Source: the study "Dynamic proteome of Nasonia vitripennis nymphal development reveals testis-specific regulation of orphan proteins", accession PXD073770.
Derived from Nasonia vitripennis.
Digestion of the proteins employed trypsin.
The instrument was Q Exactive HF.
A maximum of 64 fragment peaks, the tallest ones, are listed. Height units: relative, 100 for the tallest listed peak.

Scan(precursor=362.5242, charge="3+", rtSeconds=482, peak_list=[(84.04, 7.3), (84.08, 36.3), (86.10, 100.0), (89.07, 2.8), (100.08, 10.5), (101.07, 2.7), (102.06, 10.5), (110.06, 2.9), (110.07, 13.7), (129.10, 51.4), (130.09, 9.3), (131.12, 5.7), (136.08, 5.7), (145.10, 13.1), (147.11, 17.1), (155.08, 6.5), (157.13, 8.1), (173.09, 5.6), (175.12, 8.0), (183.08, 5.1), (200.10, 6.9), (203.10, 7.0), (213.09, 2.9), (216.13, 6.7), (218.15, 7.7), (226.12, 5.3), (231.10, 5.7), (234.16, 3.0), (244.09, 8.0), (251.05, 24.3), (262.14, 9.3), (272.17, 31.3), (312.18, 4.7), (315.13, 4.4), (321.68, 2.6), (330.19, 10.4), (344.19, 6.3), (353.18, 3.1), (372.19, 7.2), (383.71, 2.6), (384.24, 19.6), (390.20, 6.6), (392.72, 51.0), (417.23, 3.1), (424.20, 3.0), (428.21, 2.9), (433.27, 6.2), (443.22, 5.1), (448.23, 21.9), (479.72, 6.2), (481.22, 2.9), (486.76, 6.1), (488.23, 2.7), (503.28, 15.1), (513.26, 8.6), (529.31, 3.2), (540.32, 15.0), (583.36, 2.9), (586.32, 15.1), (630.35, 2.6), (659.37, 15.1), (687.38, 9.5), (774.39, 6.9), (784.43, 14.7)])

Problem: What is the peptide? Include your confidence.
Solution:
  ATEPGTKEPR (almost certain)

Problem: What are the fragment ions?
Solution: 84.04 [E-H2O immonium]; 84.08 [K-NH3 immonium]; 102.06 [E immonium]; 145.10 [a_2]; 155.08 [b_2-H2O]; 173.09 [b_2]; 175.12 [y_1]; 272.17 [y_2]; 344.19 [y_6²⁺]; 383.71 [y_7-H2O²⁺]; 392.72 [y_7²⁺]; 448.23 [y_8-H2O²⁺]; 513.26 [internal PGTKE]; 529.31 [y_4]; 630.35 [y_5]; 687.38 [y_6]; 784.43 [y_7]

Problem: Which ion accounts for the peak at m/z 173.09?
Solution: m/z 173.09 is due to b_2, that is, the first 2 residues (AT), charge 1+.

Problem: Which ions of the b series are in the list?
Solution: b2.